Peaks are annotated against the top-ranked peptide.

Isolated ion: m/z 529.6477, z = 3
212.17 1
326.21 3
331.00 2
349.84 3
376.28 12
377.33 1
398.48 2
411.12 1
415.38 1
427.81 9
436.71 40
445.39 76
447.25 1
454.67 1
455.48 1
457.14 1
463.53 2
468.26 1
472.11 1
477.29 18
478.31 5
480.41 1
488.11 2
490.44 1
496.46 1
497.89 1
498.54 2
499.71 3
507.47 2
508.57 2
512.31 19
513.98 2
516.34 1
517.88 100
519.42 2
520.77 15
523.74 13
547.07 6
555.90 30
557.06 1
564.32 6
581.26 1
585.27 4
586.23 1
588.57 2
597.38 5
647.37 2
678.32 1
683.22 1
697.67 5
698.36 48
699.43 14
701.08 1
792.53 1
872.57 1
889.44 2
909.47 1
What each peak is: 376.28 (y1), 477.29 (y2), 564.32 (y3), 445.39 (y6 2+), 585.27 (b4), 698.36 (b5), 349.84 (b5 2+), 512.31 (b8 2+), 555.90 (b9 2+), 597.38 (b10-H2O 2+), 436.71 (y6-H2O 2+ or y6-NH3 2+), 523.74 (parent-H2O 3+), 377.33 (y1 iso1), 478.31 (y2 iso1), 586.23 (b4 iso1), 699.43 (b5 iso1)
Putative peptide: [TMT6plex]-QVAGLPNNSTK[TMT6plex] (prob. 99%)
Mods: a TMT 6/10/11-plex tag on the N-terminus and a TMT 6/10/11-plex tag on K11
Elemental formula: C63[13C]8H121N17[15N]2O21
Mass error: +1.2 ppm
Source protein: Rho GTPase-activating protein 12 (ARHGAP12, Q8IWW6)

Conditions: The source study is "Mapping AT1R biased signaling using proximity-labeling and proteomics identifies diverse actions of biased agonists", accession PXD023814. The sample originates from Homo sapiens. Digestion enzyme: trypsin. Tandem mass spectra were obtained by CID. The fragment scans are low resolution (about ±0.5 m/z).